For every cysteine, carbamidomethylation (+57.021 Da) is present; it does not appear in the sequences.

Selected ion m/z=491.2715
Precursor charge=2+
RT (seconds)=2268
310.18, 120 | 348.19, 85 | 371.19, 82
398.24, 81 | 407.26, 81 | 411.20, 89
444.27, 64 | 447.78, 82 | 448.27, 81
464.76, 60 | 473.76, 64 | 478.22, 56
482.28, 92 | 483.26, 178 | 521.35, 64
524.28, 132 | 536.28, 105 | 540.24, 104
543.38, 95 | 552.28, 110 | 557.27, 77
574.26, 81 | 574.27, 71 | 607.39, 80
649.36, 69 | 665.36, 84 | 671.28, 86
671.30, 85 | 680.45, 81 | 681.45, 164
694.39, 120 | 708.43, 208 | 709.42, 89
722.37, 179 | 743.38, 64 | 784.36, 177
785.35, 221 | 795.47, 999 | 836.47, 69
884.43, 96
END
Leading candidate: WSTSLFLK
ID confidence: 0.95
Error: -4.8 ppm
Backbone bonds with an ion: 4 of 7
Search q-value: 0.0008
Source protein: Vitamin B12 transporter BtuB (btuB_8, A0AAC9D2A5)
Precursor neutral mass: 980.528 Da
Stretches of unproven order: S4-L5, F6-K8
Fragment annotation:
- 348.19: internal SLF
- 398.24: y7^2
- 407.26: y3
- 557.27: b5-18
- 607.39: y5
- 708.43: y6
- 795.47: y7

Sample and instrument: Taxon: Flavobacterium sp. F52. The sample: strain: DSM2064 (UW101); material: whole cells; medium: minimal A medium with xyloglucan. Proteolysis was carried out with trypsin. Spectra from Orbitrap Fusion.